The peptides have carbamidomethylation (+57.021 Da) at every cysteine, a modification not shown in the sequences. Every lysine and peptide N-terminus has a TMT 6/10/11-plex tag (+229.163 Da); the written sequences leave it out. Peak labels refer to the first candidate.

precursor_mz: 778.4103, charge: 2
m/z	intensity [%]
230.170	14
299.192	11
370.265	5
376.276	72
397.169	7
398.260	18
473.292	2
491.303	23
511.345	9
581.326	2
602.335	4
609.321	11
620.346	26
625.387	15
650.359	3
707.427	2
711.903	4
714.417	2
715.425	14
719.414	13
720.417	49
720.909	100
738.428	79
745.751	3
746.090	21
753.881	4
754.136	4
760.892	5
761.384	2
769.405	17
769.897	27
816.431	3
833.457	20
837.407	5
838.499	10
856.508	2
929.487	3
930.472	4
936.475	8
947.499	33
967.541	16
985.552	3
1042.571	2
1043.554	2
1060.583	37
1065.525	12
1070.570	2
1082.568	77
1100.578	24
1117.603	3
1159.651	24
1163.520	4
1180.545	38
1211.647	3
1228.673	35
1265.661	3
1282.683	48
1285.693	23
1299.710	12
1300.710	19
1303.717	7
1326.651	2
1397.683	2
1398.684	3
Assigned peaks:
- b8-H3PO4, 1082.57
- y1, 376.28
- b8, 1180.55
- y7, 1060.58
- y6, 947.50
- p-NH3++, 769.90
- y3, 620.35
- y8, 1159.65
- y2, 491.30
- y5, 833.46
- b2-H3PO4, 398.26
- p-H2O++, 769.41
- b7-H3PO4, 967.54
- b4-H3PO4, 625.39
- whole tag, 230.17
- y4, 719.41
- b7, 1065.53
- b3, 609.32
- b6-H3PO4, 838.50
- b3-H3PO4, 511.35
- b6, 936.48
- b1, 397.17
- b5, 837.41
- y6-NH3, 930.47
- b8-NH3, 1163.52
- y3-H2O, 602.34
- y6-H2O, 929.49
- y5-NH3, 816.43
- y7-H2O, 1042.57
- y2-H2O, 473.29
- y7-NH3, 1043.55
- a3, 581.33
Rank 1: S[Phospho]VLNNVEDK
Assignment confidence: high
Close rivals: none in contention
PTMs: phosphorylation on S1 | Calculated monoisotopic mass: 1554.8060 Da | Matched intensity: 53% | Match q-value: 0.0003 | Protein: Myosin E, putative (PF3D7_0613900, C6KSY1)

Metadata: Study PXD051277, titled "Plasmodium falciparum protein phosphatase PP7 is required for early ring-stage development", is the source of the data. Species: Plasmodium falciparum 3D7. Sample details: strain: 3D7 DiCre PP7-HA:loxP; material: schizonts (saponin-lysed parasite pellet); medium: RPMI 1640 with Albumax II in human erythrocytes; extract: SMOAC phosphopeptide enrichment, basic reversed-phase fractionation; tmt channels: vehicle (DMSO) vs rapamycin-induced PP7 disruption, 5 each; fraction: fraction 4. Digestion of the proteins employed trypsin. Mass spectrometer Orbitrap Eclipse, fragmentation CID.